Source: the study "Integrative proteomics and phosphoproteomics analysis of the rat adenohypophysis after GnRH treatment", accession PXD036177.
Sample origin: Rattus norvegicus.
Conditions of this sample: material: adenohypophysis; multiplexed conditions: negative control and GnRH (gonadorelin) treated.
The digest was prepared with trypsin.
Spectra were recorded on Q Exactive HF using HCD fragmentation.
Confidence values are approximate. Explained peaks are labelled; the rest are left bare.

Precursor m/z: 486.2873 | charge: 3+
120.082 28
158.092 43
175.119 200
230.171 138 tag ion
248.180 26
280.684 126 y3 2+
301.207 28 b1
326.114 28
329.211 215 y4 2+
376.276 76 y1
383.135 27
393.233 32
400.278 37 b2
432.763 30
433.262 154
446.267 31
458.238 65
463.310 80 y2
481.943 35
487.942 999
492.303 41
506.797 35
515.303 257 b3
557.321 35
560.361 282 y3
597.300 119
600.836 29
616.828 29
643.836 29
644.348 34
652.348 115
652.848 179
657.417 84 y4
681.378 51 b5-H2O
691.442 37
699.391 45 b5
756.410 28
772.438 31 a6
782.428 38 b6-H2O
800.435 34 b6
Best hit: [+229.1629]-AVDPSTPPSK[+229.1629] - very strong, 99%
Modified residues: a TMT 6/10/11-plex tag on the N-terminus and a TMT 6/10/11-plex tag on K10
Elemental formula: C59[13C]8H111N13[15N]2O20
Theoretical neutral mass: 1455.8339 Da
Mass error: +4.2 ppm
Share of listed intensity explained: 39%
Bond coverage: 8 of 9
Species: Rattus norvegicus
Precursor neutral mass: 1455.840 Da